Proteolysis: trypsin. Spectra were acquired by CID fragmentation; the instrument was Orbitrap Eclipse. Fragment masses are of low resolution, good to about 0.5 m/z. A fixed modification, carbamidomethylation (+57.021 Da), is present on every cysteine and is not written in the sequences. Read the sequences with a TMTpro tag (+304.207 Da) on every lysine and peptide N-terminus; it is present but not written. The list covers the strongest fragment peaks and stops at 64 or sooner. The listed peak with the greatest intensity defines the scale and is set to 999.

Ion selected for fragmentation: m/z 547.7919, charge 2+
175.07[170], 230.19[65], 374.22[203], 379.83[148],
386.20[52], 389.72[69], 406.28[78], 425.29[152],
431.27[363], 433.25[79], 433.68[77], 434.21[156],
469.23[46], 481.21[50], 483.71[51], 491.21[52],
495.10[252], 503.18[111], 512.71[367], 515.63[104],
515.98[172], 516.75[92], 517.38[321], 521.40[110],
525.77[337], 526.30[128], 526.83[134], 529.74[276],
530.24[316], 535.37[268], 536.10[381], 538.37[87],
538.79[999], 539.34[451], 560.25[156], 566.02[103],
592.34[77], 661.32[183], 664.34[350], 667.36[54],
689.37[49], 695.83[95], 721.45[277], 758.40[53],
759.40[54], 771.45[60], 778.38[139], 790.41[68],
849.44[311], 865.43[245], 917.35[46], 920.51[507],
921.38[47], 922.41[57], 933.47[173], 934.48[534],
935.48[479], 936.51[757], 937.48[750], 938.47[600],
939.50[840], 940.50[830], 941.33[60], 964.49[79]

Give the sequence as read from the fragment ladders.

Precursor: m/z 547.7919; charge: 2+; neutral mass: 1093.569 Da.

y-ion ladder, read starting at the C-terminus, from H2O plus a proton (19.018):
y1 175.07: +156.05 = R
y 431.27: +256.20 = maybe Q + Q
y 560.25: +128.98 = E
y 689.37: +129.12 = E
Delta (MH+ - last y): 405.21 = T with the terminal +304.21

b ladder, read from the N-terminal end, beginning with a proton (1.007):
b1 406.28: +405.27 = T with the terminal +304.21
b2 535.37: +129.09 = E
b3 664.34: +128.97 = E
b4 778.38: +114.04 = N
b5 849.44: +71.06 = A
b6 920.51: +71.07 = A
(MH+ - H2O) less the final b ion: 156.06 = R

Result: TEENAAR, 1093.569 Da (calculated).

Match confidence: 99%
What each peak is: 175.07 [y1] | 406.28 [b1] | 431.27 [y4] | 517.38 [b2-H2O] | 535.37 [b2] | 538.79 [parent-H2O++] | 560.25 [y5] | 664.34 [b3] | 689.37 [y6] | 778.38 [b4] | 849.44 [b5] | 920.51 [b6] | 921.38 [b6 M+1]